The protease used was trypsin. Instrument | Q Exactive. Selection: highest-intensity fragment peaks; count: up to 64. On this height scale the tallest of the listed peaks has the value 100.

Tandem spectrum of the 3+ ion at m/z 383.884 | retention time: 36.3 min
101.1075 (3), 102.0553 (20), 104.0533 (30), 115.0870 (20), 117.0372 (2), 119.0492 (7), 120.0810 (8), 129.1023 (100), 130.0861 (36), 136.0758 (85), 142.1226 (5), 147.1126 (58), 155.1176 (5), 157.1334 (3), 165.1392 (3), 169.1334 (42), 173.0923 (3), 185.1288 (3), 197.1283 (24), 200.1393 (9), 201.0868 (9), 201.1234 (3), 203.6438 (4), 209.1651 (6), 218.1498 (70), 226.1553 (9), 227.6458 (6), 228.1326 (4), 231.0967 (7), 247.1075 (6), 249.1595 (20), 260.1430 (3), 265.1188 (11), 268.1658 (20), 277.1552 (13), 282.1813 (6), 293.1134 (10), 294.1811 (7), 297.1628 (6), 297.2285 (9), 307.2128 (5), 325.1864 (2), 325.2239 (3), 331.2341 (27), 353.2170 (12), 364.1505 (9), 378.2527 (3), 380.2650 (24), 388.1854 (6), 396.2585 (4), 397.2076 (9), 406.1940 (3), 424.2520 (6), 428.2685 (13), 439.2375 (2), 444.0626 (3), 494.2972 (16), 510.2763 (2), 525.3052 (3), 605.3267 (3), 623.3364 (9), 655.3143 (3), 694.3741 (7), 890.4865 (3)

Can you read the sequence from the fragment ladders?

The precursor appears at m/z 383.884 with charge 3+; its neutral mass is 1148.630 Da.

y series, read from the C-terminus, starting from water plus a proton (19.018):
y1 147.1126: +128.0948 = K
y2 218.1498: +71.0372 = A
y3 331.2341: +113.0843 = L/I
y4 494.2972: +163.0631 = Y
y5 623.3364: +129.0392 = E
y6 694.3741: +71.0377 = A
Step from the final y ion to the whole peptide (MH+): 455.26 = residues not identified by this step

These steps get as far as [455.26 Da]AEYLAK, leaving the gaps open. Each L may be isoleucine.

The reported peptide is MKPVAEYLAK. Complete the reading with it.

455.26 = MKPV (calculated 455.257)
Calculated mass 1148.626 Da; observed 1148.630 Da.

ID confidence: very strong, 99%
Assignments: 147.11 -> y1, 218.15 -> y2, 331.23 -> y3, 494.30 -> y4, 623.34 -> y5, 694.37 -> y6, 260.14 -> b2, 129.10 -> y1-H2O, 130.09 -> y1-NH3, 200.14 -> y2-H2O, 201.12 -> y2-NH3, 605.33 -> y5-H2O, 439.24 -> b4-NH3, 510.28 -> b5-NH3, 157.13 -> internal LA-CO, 169.13 -> internal PV-CO, 173.09 -> internal AE-CO, 185.13 -> internal LA, 197.13 -> internal PV, 201.09 -> internal AE, 226.16 -> internal KP, 249.16 -> internal YL-CO, 265.12 -> internal EY-CO, 268.17 -> internal PVA, 277.16 -> internal YL, 293.11 -> internal EY, 325.22 -> internal KPV, 364.15 -> internal AEY, 388.19 -> internal EYL-H2O, 396.26 -> internal KPVA, 397.21 -> internal PVAE, 406.19 -> internal EYL, 101.11 -> immonium K, 102.06 -> immonium E, 104.05 -> immonium M, 136.08 -> immonium Y